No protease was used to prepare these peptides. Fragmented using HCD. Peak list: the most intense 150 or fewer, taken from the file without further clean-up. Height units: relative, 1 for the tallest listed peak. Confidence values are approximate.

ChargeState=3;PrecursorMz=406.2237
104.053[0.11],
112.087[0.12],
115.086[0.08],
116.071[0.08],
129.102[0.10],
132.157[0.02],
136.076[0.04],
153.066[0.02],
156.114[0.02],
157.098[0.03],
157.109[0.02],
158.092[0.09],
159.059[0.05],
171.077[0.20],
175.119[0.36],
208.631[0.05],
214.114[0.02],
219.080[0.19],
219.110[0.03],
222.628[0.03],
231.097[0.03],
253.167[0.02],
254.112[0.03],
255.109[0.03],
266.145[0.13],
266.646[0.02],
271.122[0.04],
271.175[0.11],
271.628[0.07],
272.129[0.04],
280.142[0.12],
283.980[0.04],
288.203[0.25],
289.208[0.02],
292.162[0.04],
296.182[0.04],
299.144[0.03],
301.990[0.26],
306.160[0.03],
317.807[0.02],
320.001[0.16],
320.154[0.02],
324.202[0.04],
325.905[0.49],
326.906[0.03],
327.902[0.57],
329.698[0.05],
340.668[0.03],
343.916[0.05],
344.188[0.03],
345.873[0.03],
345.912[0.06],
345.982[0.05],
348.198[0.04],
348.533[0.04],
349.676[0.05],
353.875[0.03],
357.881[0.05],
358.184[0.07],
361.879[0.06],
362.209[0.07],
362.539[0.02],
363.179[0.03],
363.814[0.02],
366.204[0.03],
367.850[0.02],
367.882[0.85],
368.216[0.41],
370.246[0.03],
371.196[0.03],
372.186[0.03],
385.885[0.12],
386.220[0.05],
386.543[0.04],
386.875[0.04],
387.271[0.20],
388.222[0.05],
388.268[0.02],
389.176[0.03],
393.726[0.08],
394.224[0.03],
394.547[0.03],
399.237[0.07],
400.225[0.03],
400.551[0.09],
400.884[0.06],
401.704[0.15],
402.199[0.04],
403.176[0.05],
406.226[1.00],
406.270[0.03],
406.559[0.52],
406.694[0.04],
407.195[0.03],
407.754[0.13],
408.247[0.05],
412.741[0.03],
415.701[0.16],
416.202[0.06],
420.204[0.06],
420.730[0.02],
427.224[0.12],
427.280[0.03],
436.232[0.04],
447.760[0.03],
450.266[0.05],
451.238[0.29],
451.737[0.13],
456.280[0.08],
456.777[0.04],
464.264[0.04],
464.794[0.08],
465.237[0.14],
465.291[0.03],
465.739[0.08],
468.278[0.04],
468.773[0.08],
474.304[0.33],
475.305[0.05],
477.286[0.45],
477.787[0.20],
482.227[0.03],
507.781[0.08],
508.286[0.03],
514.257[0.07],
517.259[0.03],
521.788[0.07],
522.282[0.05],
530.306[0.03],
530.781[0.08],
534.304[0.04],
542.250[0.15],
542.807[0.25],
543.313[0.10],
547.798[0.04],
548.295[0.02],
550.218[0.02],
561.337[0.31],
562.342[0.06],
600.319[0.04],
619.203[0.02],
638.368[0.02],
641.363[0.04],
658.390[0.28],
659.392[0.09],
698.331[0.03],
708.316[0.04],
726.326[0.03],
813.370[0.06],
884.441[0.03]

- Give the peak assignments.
  175.119 y1 +R, 288.203 y2 +L, 387.271 y3 +V, 474.304 y4 +S, 561.337 y5 +S, 658.390 y6 +P, 329.698 y6(2+), 324.202 y8(3+) +RR, 367.882 y9(3+) +M, 403.176 b3 +DMR, 280.142 b4(2+) +R, 372.186 b6(2+) +PS, 415.701 b7(2+) +S, 465.237 b8(2+) +V, 157.109 y1-H2O, 158.092 y1-NH3, 271.175 y2-NH3, 370.246 y3-NH3, 641.363 y6-NH3, 399.237 y7-NH3(2+), 477.286 y8-NH3(2+), 542.807 y9-NH3(2+), 542.250 b4-NH3, 271.628 b4-NH3(2+), 320.154 b5-NH3(2+), 363.179 b6-H2O(2+), 813.370 b7-NH3, 219.080 a2, 400.225 precursor-H2O(3+), 400.551 precursor-NH3(3+), 406.226 precursor(3+), 104.053 imm. M, 112.087 imm. R-NH3, 272.129 b4-NH3(2+) 13C, 289.208 y2 13C, 368.216 y9(3+) 13C, 400.884 precursor-NH3(3+) 13C, 406.559 precursor(3+) 13C, 416.202 b7(2+) 13C, 465.739 b8(2+) 13C, 475.305 y4 13C, 477.787 y8-NH3(2+) 13C, 543.313 y9-NH3(2+) 13C, 562.342 y5 13C, 659.392 y6 13C

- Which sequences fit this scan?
  DMRRPSSVLR (99%)